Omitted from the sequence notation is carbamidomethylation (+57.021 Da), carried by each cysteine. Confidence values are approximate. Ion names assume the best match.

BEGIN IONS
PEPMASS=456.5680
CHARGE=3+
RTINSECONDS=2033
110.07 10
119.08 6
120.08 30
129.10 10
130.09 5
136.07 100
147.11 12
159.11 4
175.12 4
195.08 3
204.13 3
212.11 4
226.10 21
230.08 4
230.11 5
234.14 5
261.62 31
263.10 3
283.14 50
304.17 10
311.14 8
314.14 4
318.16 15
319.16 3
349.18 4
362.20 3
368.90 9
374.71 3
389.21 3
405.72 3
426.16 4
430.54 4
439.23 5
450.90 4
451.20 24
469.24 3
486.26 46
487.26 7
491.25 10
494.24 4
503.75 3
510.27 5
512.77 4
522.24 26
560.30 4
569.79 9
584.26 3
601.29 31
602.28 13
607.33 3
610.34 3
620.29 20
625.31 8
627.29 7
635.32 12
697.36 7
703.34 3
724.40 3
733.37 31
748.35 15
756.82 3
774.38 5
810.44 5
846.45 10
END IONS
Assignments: 147.11 [y1 +K], 234.14 [y2 +S], 362.20 [y3 +Q], 491.25 [y4 +E], 620.29 [y5 +E], 733.37 [y6 +L], 846.45 [y7 +L], 314.14 [b2 +(+42.01)-RD], 451.20 [b3 +H], 226.10 [b3++], 522.24 [b4 +A], 261.62 [b4++], 635.32 [b5 +L], 318.16 [b5++], 374.71 [b6++ +L], 439.23 [b7++ +E], 503.75 [b8++ +E], 129.10 [y1-H2O], 130.09 [y1-NH3], 602.28 [y5-H2O], 494.24 [a4], 607.33 [a5], 450.90 [precursor-NH3+++], 110.07 [imm. H]
Top hit: (+42.01)-RDHALLEEQSK
Confidence: firm
Formula: C57H94N18O21
Monoisotopic mass: 1366.6841 Da
Explained intensity: 40%
Protein: Alpha-actinin-4 (ACTN4, O43707)
Protein positions: 633-643

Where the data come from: Organism(s): Homo sapiens. The protease here was trypsin. Spectra were acquired by HCD fragmentation.